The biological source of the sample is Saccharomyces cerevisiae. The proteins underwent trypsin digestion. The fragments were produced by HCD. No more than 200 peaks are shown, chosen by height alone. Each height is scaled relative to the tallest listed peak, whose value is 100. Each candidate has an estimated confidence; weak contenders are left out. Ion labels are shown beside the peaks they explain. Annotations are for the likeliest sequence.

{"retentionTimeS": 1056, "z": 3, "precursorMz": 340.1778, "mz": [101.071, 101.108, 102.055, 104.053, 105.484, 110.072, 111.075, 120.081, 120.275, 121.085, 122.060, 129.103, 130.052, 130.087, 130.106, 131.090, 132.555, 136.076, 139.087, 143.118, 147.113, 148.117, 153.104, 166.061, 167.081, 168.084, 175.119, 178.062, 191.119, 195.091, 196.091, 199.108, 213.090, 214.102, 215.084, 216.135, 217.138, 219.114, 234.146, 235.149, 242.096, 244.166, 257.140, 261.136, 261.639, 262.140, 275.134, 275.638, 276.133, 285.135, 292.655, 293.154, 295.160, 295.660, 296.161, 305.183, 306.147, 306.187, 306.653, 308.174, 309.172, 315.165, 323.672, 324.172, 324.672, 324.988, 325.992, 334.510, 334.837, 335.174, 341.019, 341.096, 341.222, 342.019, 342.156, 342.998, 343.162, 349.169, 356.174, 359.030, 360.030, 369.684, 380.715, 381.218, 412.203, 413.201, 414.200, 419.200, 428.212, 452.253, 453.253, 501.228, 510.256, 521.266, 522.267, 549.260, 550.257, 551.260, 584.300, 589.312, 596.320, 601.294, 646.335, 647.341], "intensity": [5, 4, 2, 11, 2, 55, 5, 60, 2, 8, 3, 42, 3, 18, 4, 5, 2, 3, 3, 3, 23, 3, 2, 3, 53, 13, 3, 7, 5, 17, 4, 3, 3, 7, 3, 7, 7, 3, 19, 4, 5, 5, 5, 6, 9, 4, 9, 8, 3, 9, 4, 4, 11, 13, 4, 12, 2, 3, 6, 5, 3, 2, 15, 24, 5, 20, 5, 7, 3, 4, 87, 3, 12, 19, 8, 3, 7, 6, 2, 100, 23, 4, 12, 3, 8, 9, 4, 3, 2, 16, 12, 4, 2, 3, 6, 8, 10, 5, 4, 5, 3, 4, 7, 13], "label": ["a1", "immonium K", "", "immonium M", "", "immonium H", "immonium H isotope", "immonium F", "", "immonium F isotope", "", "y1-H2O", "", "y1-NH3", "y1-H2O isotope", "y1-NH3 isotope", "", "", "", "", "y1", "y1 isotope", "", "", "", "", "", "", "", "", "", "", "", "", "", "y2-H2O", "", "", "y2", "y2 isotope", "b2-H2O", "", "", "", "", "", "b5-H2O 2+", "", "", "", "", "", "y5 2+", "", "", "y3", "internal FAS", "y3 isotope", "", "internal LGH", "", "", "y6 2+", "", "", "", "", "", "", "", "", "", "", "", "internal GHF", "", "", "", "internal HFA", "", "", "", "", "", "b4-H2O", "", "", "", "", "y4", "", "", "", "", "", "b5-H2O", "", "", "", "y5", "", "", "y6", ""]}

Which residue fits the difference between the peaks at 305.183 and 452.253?
Gap: 147.070 | Match: phenylalanine (F) | Residue mass: 147.068

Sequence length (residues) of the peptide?
9 residues.

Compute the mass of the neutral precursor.
With 1.00728 as the proton mass, (m/z − 1.00728) × 3 = 1017.512 Da.

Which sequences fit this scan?
* QMLGHFASK, probability 0.99

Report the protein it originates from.
Large ribosomal subunit protein uL3m (MRPL9, P31334), residues 121 to 129.